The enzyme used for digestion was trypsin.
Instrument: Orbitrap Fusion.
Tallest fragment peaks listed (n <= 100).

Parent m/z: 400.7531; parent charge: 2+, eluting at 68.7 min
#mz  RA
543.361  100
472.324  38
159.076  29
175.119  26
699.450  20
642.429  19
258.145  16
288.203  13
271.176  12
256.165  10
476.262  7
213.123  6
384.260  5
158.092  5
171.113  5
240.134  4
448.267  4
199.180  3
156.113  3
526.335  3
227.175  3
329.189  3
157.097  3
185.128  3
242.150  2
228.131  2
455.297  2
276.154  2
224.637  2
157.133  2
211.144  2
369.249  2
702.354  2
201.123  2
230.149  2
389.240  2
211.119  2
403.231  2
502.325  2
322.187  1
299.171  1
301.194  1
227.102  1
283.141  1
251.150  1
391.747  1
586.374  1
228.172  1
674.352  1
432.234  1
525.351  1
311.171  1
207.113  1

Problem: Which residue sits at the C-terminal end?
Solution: Arginine [R].

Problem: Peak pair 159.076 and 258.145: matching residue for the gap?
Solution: The residue mass of valine (V) is 99.068, which matches the gap of 99.069.

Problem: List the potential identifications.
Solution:
* TGVAALLR [very strong, 99%]

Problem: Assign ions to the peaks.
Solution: y1 +R at 175.119 | y2 +L at 288.203 | y4 +AL at 472.324 | y5 +A at 543.361 | y6 +V at 642.429 | y7 +G at 699.450 | b2 +TG at 159.076 | b3 +V at 258.145 | y1-NH3 at 158.092 | y2-NH3 at 271.176 | y3-NH3 at 384.260 | y4-NH3 at 455.297 | y5-NH3 at 526.335 | b3-H2O at 240.134 | b4-H2O at 311.171 | a3 at 230.149 | parent-H2O 2+ at 391.747 | int(GV) at 157.097 | int(AL-CO) at 157.133 | int(VA) at 171.113 | int(AL) at 185.128 | int(LL-CO) at 199.180 | int(LL) at 227.175 | int(VAA) at 242.150 | int(AAL) at 256.165 | int(GVAA) at 299.171 | int(AALL) at 369.249

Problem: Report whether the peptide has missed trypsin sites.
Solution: Missed cleavages: none.